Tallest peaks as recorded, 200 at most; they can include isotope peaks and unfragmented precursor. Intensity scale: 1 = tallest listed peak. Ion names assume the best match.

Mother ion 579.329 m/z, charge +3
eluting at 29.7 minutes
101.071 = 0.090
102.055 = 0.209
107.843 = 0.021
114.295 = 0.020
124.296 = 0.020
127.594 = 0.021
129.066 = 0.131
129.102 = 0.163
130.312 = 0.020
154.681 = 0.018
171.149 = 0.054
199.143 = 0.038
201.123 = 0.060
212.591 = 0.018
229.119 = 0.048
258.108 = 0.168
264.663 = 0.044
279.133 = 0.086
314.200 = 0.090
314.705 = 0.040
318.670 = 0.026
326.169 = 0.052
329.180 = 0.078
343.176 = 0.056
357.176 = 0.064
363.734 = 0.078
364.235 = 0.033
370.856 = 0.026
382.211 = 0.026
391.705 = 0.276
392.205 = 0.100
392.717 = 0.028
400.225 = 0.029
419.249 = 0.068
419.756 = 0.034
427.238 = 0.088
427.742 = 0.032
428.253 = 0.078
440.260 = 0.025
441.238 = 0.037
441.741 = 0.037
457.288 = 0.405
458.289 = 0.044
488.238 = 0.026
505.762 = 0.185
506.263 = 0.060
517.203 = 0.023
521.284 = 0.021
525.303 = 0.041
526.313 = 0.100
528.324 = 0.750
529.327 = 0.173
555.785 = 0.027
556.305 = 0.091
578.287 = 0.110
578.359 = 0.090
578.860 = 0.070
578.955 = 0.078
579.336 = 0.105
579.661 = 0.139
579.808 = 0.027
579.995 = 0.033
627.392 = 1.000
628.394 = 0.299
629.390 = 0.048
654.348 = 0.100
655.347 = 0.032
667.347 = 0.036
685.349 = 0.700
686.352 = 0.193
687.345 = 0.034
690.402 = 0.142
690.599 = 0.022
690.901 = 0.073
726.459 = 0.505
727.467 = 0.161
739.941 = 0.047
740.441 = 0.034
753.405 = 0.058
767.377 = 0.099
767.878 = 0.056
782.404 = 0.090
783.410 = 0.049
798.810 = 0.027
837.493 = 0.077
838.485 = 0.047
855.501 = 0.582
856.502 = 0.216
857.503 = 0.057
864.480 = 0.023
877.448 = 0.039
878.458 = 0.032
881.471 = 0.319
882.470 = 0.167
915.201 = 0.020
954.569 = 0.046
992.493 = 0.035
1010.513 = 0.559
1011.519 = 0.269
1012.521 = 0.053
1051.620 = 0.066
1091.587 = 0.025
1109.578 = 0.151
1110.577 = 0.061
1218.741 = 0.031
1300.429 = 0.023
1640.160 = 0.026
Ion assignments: 457.288: y4, 528.324: y5 +A, 264.663: y5++, 627.392: y6 +V, 314.200: y6++, 726.459: y7 +V, 363.734: y7++, 855.501: y8 +E, 428.253: y8++, 954.569: y9 +V, 1051.620: y10 +P, 526.313: y10++, 690.402: y13++ +KAE, 739.941: y14++ +V, 129.066: b2 +GA, 258.108: b3 +E, 357.176: b4 +V, 556.305: b6 +KA, 685.349: b7 +E, 343.176: b7++, 782.404: b8 +P, 391.705: b8++, 881.471: b9 +V, 441.238: b9++, 1010.513: b10 +E, 505.762: b10++, 1109.578: b11 +V, 129.102: y1-H2O, 440.260: y4-NH3, 837.493: y8-H2O, 838.485: y8-NH3, 419.249: y8-H2O++, 667.347: b7-H2O, 992.493: b10-H2O, 101.071: a2, 329.180: a4, 171.149: internal VV-CO, 199.143: internal VV, 201.123: internal EV-CO, 229.119: internal EV, 326.169: internal EPV, 102.055: immonium E, 314.705: y6++ 13C, 364.235: y7++ 13C, 392.205: b8++ 13C, 441.741: b9++ 13C, 458.289: y4 13C, 506.263: b10++ 13C, 529.327: y5 13C, 628.394: y6 13C, 686.352: b7 13C, 690.901: y13++ 13C, 727.467: y7 13C, 740.441: y14++ 13C, 783.410: b8 13C, 856.502: y8 13C, 857.503: y8 13C2, 882.470: b9 13C, 1011.519: b10 13C, 1012.521: b10 13C2, 1110.577: b11 13C
Peptide call: GAEVKAEPVEVVAPRGK [0.99]
Modifications: none
Formula: C76H130N22O24
Theoretical neutral mass: 1734.9628 Da
Intensity explained: 83%
Taxon: Homo sapiens
Precursor neutral mass: 1734.965 Da
Residues whose order the peaks leave open: G1-A2, K5-A6, P14-K17

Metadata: Material from Homo sapiens was analysed. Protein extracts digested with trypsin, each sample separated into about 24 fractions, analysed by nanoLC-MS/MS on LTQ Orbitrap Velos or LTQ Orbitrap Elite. Ions fragmented via HCD.